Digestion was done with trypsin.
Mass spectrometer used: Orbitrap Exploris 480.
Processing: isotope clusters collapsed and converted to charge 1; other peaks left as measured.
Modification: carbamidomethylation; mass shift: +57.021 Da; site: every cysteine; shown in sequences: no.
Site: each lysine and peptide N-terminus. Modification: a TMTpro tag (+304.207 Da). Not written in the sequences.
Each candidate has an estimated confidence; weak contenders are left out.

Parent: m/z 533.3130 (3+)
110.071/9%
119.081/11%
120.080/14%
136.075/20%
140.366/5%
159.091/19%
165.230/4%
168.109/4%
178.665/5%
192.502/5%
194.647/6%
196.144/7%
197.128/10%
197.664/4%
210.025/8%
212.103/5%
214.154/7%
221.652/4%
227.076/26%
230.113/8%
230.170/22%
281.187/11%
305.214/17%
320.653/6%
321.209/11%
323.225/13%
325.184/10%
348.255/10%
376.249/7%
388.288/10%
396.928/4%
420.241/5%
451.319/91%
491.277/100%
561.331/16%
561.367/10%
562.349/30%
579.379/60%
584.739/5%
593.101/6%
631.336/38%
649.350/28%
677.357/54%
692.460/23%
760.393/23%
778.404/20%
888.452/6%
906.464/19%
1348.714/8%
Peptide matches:
  ADWTQLQK | confident
PTMs: only the fixed ones
Chemical formula: C60[13C]14H118N14[15N]4O20
Mass error: +3.2 ppm
Explained intensity: 59%
Observed mass: 1596.917 Da
Residues whose order the peaks leave open: none
Matched peaks:
imm. W: 159.091
internal TQ-H2O: 212.103
internal TQ: 230.113
whole tag: 305.214
a1: 348.255
b1: 376.249
y1: 451.319
b2: 491.277
y2-H2O: 561.367
y2-NH3: 562.349
y2: 579.379
b3: 677.357
y3: 692.460
b4-H2O: 760.393
b4: 778.404
b5-H2O: 888.452
b5: 906.464